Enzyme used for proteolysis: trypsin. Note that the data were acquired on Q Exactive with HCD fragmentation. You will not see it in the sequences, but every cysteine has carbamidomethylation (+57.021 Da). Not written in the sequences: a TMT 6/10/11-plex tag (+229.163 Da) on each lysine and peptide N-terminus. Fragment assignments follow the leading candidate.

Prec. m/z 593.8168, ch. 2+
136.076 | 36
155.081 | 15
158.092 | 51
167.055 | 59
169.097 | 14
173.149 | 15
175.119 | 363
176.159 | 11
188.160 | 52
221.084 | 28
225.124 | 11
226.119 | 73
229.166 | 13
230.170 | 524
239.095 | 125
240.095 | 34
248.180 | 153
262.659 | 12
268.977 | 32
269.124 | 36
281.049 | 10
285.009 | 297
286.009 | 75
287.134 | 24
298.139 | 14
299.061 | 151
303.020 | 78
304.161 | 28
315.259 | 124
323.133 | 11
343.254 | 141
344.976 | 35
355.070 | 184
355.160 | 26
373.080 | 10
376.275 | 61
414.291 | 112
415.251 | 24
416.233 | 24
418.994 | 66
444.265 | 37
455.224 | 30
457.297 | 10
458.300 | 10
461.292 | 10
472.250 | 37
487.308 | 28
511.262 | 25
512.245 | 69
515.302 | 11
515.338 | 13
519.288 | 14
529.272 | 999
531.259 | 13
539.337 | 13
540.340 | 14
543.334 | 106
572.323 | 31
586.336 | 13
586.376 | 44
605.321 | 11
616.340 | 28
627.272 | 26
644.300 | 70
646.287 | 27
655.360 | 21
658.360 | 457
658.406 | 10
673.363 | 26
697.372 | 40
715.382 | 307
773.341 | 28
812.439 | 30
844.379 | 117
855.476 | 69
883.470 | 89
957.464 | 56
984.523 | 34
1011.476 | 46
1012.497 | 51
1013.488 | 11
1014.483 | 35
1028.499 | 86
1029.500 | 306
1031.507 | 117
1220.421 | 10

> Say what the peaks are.
155.08: internal-GP; 158.09: y(1)-17; 169.10: internal-PA; 175.12: y(1); 226.12: internal-GPA; 230.17: intact tag; 287.13: y(2)-17; 298.14: internal-PAE; 304.16: y(2); 315.26: a(1); 343.25: b(1); 355.16: internal-GPAE; 414.29: b(2); 455.22: y(4)-17; 472.25: y(4); 511.26: y(5)-18; 512.25: y(5)-17; 515.34: a(3); 529.27: y(5); 543.33: b(3); 627.27: y(6)-17; 644.30: y(6); 658.36: b(4); 697.37: b(5)-18; 715.38: b(5); 773.34: y(7); 812.44: b(6); 844.38: y(8); 855.48: a(7); 883.47: b(7)

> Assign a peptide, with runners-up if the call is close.
LAEDGPAER
P(correct): 0.99

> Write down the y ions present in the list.
y1, y2, y4, y5, y6, y7 and y8.

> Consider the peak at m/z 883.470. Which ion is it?
The signal at m/z 883.470 is annotated b(7): the first 7 residues (LAEDGPA), charge 1+.

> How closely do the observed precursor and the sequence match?
Since the calculated m/z is 593.8169, the error works out to -0.2 ppm.

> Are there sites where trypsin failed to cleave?
None.